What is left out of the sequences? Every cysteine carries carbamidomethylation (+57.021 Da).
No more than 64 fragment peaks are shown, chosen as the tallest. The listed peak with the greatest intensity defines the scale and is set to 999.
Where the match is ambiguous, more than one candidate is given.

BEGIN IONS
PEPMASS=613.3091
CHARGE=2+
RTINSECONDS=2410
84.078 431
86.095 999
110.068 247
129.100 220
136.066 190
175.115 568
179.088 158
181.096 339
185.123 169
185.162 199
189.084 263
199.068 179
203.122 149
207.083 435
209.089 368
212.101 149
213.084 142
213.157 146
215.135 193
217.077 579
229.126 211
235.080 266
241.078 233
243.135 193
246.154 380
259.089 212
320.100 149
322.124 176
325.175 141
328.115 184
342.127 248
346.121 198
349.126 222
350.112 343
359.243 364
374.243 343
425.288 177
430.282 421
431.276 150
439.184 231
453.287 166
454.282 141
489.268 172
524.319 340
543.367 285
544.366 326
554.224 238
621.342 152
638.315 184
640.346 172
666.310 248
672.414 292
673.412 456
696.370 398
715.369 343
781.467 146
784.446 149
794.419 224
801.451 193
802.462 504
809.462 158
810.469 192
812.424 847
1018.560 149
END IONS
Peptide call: (pyro)-QPSEEELAIAR
Certainty: almost certain, 99%
Also possible: none
Mods: cyclisation to pyroglutamate on the N-terminus; Molecular formula: C52H84N14O20; Precursor mass error: +4.1 ppm; Bond coverage: 8 of 10; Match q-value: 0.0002; Neutral mass: 1224.604 Da; Residues whose order the peaks leave open: Q1-P2, S3-E4
What each peak is:
86.095 → Imm-L/I
175.115 → y1
181.096 → a2
209.089 → b2
229.126 → y2-NH3
246.154 → y2
359.243 → y3
430.282 → y4
543.367 → y5
554.224 → b5
672.414 → y6
784.446 → y7-NH3
801.451 → y7

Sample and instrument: Phosphopeptide enrichment by HAMMOC (hydroxy acid-modified metal oxide chromatography) followed by LC-MS/MS; some runs analyse a precipitate fraction. The proteins underwent trypsin digestion.